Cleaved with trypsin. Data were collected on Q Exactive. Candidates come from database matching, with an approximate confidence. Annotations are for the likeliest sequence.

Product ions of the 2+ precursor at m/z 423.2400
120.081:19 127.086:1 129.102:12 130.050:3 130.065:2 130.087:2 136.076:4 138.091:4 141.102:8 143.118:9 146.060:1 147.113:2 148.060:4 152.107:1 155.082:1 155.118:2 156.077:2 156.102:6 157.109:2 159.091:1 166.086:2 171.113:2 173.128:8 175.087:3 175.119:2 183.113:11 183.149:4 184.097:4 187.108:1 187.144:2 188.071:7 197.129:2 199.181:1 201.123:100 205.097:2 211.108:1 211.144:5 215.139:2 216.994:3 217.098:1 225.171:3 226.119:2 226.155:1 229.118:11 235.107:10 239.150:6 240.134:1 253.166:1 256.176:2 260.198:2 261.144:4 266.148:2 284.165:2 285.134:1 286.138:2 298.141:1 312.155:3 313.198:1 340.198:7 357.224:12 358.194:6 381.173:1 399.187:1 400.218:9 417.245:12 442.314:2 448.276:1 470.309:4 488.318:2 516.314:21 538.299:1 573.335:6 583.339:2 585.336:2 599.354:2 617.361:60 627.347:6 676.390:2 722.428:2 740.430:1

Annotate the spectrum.
148.060 = y1 +E; 261.144 = y2 +I; 417.245 = y3 +R; 516.314 = y4 +V; 617.361 = y5 +T; 229.118 = b2 +DL; 585.336 = b5 +TVR; 130.050 = y1-H2O; 400.218 = y3-NH3; 599.354 = y5-H2O; 211.108 = b2-H2O; 312.155 = b3-H2O; 284.165 = b5-H2O 2+; 201.123 = a2; 187.144 = int(LT-CO); 197.129 = int(LT-H2O); 215.139 = int(LT); 256.176 = int(VR); 357.224 = int(TVR); 470.309 = int(LTVR)

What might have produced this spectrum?
DLTVRIE
Certainty: 0.98